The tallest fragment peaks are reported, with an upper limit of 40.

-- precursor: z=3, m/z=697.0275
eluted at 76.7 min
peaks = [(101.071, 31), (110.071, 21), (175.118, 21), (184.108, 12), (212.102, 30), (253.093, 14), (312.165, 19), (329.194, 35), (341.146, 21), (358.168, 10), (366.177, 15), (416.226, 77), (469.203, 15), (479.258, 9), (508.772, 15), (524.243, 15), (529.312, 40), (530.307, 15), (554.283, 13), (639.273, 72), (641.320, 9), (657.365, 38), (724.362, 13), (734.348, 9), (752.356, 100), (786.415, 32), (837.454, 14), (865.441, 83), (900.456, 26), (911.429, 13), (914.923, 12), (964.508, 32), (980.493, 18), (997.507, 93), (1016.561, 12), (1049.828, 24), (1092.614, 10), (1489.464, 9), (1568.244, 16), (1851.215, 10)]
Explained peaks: y1 at 175.118 | y3 at 329.194 | y4 at 416.226 | y5 at 529.312 | y6 at 657.365 | y7 at 786.415 | y8 at 900.456 | y9 at 997.507 | b5 at 524.243 | b6 at 639.273 | b7 at 752.356 | b8 at 865.441 | b9 at 964.508 | y3-NH3 at 312.165 | y10-H2O 2+ at 554.283 | b7-H2O at 734.348 | a7 at 724.362 | internal PN-CO at 184.108 | internal PN at 212.102 | internal HD at 253.093 | internal PNE at 341.146 | internal LHD at 366.177 | internal QPNE at 469.203 | internal LHDL at 479.258 | imm Q at 101.071 | imm H at 110.071
Interpretation: SGELHDLLVQPNEQISPGR [very strong]
Monoisotopic mass: 2088.0600 Da; Matched intensity: 83%; Backbone bonds with an ion: 13 of 18; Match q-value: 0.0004; Protein match: PRC-barrel domain-containing protein (FQA18_03100, A0A558GE89); Position in protein: 34-52; Taxon: Haloferax volcanii; Neutral mass: 2088.061 Da; Order not shown by the fragments: S1-H5, P17-G18

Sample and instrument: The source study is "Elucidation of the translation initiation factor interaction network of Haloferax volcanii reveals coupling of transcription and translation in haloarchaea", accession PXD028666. This sample is of Haloferax volcanii origin. Nickel-chelating Sepharose affinity eluates dialyzed, trypsin digested, C18 desalted; nanoLC on 50 cm C18 column, Orbitrap Velos Pro, data-dependent CID or HCD MS/MS; Proteome Discoverer SEQUEST search. The sample: material: cytoplasmic extract, nickel affinity eluate; extract: His6-tag co-affinity isolation, tryptic digest. The protease used was trypsin. Fragmentation by HCD; spectra measured on LTQ Orbitrap Velos.